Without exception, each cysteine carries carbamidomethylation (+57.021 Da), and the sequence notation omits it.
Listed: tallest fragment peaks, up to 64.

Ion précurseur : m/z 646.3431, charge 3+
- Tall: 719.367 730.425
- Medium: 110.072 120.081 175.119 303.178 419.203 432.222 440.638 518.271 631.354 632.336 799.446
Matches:
  (pyro)-QGIHVLVSTSNVSSLEGAR, 99%
Chemical formula: C82H137N25O29; Calculated monoisotopic mass: 1936.0014 Da; Matched intensity: 90%; Bond coverage: 9 of 18; Source protein: Fatty acid synthase (Fasn, P12785); Location: 1929-1947; Taxon: Rattus norvegicus; Neutral mass: 1936.007 Da; Residues the ladder does not order: Q1-H4, S8-V12, S14-L15, G17-A18
Assignments: 110.072 = imm. H, 175.119 = y1, 303.178 = y3, 419.203 = b4, 432.222 = y4, 518.271 = b5, 631.354 = b6, 632.336 = y6, 719.367 = y7, 730.425 = b7, 799.446 = b8-H2O

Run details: The material is from Rattus norvegicus. Sample details: method: nanoLC-MS/MS, data-dependent acquisition, label-free. The digestion used trypsin.